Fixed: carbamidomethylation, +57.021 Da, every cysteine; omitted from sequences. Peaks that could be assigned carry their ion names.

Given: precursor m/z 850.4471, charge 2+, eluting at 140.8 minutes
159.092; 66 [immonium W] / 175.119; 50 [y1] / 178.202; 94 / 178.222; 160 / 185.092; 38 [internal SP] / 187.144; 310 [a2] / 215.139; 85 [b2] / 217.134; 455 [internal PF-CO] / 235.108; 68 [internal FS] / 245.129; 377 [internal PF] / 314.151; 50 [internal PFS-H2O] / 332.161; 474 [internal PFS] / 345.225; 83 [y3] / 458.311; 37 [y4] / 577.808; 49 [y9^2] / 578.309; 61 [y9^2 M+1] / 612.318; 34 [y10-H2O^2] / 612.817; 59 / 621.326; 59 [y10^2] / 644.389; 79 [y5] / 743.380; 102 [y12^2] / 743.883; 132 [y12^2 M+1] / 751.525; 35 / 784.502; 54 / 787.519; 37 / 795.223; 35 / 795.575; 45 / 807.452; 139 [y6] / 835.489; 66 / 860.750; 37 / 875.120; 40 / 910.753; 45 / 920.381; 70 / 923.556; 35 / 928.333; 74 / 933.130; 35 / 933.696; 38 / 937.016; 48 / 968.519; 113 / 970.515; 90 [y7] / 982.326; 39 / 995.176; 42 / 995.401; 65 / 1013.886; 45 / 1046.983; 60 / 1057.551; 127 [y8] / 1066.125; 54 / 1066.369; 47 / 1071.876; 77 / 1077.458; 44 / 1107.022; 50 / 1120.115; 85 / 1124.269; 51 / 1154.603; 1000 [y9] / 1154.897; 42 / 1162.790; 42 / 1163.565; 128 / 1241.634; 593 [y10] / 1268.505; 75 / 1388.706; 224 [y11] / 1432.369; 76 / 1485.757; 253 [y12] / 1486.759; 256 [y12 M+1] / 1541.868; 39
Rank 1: TLPFSPSYYWIGIR, confident, 99%
PTMs: none
Molecular formula: C84H118N18O20
Precursor mass error: +1.6 ppm
Matched intensity: 71%
Bond coverage: 11 of 13

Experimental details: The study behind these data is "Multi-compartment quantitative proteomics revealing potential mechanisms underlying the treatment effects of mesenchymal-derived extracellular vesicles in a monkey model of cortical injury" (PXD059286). The sample derives from Macaca mulatta. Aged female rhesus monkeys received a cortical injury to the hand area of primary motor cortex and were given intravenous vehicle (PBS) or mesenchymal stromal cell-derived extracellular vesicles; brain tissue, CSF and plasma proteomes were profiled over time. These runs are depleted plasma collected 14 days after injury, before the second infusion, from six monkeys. Conditions of this sample: material: depleted plasma; health: cortical injury of primary motor cortex; time: 14 days after injury (before second infusion). The protease used was trypsin. MS/MS on Orbitrap Fusion Lumos, fragmentation by HCD.